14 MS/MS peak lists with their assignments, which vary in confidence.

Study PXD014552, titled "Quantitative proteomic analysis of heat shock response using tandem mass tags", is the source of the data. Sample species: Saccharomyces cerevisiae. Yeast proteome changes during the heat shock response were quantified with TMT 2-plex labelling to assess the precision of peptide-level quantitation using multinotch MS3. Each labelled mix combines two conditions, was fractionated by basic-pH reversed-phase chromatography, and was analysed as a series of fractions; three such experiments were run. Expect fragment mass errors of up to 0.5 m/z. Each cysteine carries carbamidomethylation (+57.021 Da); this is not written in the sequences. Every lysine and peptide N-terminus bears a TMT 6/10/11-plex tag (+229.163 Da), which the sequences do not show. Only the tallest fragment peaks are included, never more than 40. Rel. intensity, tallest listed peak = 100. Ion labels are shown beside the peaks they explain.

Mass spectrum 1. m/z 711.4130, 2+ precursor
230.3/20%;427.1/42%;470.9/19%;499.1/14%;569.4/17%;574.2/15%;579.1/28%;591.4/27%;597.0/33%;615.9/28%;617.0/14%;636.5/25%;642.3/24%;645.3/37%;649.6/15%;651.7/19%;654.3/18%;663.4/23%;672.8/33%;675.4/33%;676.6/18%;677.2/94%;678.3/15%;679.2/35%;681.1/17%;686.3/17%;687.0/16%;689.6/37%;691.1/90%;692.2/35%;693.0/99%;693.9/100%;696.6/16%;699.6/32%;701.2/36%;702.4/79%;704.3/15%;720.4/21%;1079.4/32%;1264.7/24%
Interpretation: unidentified

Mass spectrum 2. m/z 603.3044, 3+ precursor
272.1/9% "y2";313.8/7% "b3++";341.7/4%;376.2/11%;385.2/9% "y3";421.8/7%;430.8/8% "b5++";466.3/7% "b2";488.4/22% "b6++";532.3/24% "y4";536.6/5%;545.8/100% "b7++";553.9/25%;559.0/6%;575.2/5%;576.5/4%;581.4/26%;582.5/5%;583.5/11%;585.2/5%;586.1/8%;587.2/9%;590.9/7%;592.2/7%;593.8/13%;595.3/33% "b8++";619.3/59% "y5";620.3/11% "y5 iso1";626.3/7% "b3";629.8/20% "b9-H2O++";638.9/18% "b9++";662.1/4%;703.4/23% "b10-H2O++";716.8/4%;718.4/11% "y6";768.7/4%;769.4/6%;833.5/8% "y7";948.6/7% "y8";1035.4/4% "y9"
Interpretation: HVCFSDDVSFIPR (prob. 99%)
Calculated monoisotopic mass: 1806.8926 Da
Mass error: -0.7 ppm
Protein match: Helicase SEN1 (SEN1, Q00416)

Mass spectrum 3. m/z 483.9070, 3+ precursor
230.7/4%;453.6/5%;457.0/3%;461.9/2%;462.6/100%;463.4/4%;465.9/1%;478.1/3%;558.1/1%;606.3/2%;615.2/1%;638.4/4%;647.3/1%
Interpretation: unknown

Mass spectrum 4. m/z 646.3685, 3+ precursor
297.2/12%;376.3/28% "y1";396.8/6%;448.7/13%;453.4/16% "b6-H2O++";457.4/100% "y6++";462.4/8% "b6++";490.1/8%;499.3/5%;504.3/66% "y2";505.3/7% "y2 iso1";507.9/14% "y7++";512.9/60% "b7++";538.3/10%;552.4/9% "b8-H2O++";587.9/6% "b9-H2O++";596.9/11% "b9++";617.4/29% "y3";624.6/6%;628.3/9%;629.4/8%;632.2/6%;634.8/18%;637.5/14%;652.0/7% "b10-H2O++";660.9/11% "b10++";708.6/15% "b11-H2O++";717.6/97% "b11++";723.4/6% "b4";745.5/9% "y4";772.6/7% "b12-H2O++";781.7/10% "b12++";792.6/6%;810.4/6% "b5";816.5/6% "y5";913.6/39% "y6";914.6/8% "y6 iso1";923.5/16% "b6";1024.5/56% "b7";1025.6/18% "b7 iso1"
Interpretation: GICYSLTPAQLQK (prob. 99%)
Calculated monoisotopic mass: 1936.0858 Da
Mass error: -1.1 ppm
Protein match: Myosin-2 (MYO2, P19524)

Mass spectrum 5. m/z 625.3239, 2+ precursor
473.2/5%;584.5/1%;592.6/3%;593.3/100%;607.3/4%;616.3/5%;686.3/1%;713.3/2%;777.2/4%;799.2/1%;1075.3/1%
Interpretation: unknown

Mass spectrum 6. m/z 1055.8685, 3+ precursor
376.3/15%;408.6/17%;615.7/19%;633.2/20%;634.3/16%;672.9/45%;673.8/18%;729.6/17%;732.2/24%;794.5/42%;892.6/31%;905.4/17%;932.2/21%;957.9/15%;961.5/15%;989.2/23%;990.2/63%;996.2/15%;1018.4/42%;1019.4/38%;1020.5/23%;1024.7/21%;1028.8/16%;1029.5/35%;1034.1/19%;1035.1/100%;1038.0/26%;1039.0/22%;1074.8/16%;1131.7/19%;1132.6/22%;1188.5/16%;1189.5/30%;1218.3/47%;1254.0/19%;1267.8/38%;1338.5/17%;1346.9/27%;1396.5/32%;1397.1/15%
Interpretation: none found

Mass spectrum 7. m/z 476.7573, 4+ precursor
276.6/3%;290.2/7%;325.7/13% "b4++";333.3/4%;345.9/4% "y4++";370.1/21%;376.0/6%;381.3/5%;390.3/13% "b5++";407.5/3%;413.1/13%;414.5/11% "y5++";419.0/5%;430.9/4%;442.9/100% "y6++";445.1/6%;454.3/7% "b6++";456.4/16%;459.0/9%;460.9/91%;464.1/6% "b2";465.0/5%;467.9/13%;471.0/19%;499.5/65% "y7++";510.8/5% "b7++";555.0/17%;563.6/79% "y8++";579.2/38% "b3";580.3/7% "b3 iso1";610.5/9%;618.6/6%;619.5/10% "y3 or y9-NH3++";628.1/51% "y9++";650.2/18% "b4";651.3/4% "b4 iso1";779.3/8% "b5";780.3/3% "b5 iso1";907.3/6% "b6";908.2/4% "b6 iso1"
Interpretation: SM[Oxidation]DAEQLGHASKR (prob. 99%)
Calculated monoisotopic mass: 1902.9987 Da
Mass error: +0.7 ppm
Protein match: Ribonuclease P/MRP protein subunit RPP1 (RPP1, P38786)

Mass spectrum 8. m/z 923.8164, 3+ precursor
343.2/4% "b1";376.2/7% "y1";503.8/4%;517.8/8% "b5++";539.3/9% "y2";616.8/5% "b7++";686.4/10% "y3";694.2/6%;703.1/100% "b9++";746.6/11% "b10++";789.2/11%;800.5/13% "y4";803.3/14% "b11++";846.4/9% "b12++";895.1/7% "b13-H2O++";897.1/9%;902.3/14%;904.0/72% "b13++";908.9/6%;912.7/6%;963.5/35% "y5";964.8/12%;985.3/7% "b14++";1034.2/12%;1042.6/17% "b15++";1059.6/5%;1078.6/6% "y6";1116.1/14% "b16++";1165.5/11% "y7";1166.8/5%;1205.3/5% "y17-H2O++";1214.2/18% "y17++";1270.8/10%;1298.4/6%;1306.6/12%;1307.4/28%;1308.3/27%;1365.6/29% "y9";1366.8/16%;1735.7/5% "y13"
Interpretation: ISCSKPTGDSLSDYNFYK (prob. 99%)
Calculated monoisotopic mass: 2768.4300 Da
Mass error: -0.9 ppm
Protein match: U3 small nucleolar RNA-associated protein 22 (UTP22, P53254)

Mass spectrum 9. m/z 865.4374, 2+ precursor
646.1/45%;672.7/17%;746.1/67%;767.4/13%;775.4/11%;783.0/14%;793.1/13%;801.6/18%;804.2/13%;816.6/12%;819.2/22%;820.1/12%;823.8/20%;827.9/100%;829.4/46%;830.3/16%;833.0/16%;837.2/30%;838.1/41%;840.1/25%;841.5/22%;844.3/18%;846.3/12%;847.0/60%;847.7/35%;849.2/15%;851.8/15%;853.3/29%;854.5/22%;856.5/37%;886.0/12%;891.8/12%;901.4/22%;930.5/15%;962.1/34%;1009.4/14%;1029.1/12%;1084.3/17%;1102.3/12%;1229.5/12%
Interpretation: not identified

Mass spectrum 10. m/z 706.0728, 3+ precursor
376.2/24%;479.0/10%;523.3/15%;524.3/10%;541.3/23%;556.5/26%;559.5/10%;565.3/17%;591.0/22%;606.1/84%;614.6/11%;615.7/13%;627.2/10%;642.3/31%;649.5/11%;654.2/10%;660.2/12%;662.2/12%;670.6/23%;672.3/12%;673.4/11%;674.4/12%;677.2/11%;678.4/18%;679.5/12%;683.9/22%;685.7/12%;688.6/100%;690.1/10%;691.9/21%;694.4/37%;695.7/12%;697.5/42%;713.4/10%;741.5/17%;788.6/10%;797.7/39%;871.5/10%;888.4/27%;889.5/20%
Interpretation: unknown

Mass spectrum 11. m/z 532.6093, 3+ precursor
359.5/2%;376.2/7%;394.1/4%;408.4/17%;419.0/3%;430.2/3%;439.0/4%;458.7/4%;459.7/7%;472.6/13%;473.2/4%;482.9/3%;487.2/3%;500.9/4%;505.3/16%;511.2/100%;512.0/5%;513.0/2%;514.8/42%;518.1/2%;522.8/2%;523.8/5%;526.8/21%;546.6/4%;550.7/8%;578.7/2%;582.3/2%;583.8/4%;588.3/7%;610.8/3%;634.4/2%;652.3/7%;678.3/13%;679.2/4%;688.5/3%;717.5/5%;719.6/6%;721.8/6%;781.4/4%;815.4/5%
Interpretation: unknown

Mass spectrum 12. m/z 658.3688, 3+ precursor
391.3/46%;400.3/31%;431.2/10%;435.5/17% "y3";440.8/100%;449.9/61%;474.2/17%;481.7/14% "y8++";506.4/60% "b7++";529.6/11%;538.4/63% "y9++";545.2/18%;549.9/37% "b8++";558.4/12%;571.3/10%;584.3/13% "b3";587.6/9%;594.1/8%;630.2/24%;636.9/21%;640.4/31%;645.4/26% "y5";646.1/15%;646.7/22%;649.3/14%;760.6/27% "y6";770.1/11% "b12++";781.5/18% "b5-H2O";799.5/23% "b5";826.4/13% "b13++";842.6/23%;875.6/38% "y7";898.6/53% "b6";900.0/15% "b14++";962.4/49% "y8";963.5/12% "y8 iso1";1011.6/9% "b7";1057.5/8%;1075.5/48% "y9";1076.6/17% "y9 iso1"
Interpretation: LIQNTVLSDDPILM[Oxidation]R (prob. 99%)
Calculated monoisotopic mass: 1972.0866 Da
Mass error: -1.0 ppm
Protein match: General negative regulator of transcription subunit 1 (CDC39, P25655)

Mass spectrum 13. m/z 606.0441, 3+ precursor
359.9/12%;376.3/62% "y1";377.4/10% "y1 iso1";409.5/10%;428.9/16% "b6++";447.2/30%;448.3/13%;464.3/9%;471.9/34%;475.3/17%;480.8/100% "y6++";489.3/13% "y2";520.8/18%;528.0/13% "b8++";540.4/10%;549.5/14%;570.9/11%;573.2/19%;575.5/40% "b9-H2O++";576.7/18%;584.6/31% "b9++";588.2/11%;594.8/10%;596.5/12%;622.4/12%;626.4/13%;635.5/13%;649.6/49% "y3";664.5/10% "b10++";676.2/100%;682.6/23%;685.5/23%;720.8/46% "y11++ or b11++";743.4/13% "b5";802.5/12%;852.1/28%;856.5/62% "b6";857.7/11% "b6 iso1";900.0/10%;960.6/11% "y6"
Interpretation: FVGPLIPTICLK (prob. 99%)
Calculated monoisotopic mass: 1815.1098 Da
Mass error: +0.4 ppm
Protein match: Chromatin assembly factor 1 subunit A (RLF2, Q12495)

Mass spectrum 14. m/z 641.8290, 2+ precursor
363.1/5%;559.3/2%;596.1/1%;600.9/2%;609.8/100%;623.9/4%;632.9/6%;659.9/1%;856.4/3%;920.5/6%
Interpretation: none found